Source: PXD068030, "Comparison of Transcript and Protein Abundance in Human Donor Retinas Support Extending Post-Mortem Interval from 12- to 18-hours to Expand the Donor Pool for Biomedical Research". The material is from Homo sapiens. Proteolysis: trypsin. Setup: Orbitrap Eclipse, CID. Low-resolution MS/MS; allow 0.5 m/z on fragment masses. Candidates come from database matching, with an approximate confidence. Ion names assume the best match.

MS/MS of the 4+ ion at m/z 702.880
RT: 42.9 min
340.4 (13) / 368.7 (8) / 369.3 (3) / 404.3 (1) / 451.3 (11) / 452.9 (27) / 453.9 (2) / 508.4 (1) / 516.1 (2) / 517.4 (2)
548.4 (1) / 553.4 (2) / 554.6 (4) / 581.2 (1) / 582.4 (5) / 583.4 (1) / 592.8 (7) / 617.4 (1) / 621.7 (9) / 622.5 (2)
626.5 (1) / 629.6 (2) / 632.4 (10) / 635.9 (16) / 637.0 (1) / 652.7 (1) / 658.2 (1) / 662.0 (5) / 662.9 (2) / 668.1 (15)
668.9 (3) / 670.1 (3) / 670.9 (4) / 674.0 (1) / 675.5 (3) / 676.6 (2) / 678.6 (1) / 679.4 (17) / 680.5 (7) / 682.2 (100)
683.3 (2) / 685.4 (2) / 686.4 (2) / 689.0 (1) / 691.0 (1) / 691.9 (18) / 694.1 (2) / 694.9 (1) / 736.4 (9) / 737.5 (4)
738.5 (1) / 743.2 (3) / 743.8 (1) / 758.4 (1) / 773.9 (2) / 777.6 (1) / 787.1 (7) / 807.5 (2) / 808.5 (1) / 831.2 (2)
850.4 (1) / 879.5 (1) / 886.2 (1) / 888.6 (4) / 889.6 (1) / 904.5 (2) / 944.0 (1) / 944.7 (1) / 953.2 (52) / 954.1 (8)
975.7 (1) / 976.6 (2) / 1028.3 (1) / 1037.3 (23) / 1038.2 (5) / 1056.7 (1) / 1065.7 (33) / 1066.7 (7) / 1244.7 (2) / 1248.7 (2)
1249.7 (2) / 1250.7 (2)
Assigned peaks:
  451.3 y1
  582.4 y2
  679.4 y3
  340.4 y3^2
  736.4 y4
  368.7 y4^2
  807.5 y5
  904.5 y6
  452.9 y6^2
  632.4 y9^2
  888.6 b10^2
  953.2 b11^2
  635.9 b11^3
  1037.3 b13^2
  691.9 b13^3
  1065.7 b14^2
  583.4 y2+i
  680.5 y3+i
  808.5 y5+i
Likeliest peptide: [+304.2071]-K[+304.2071]RPDEVPDDDEPAGPMK[+304.2071], probability 99%
Formula: C103[13C]21H201N25[15N]6O39S
Calculated mass: 2807.4945 Da
Explained intensity: 50%
Backbone bonds with an ion: 8 of 16
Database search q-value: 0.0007
Protein match: Neuroplastin (NPTN, Q9Y639)
Organism: Homo sapiens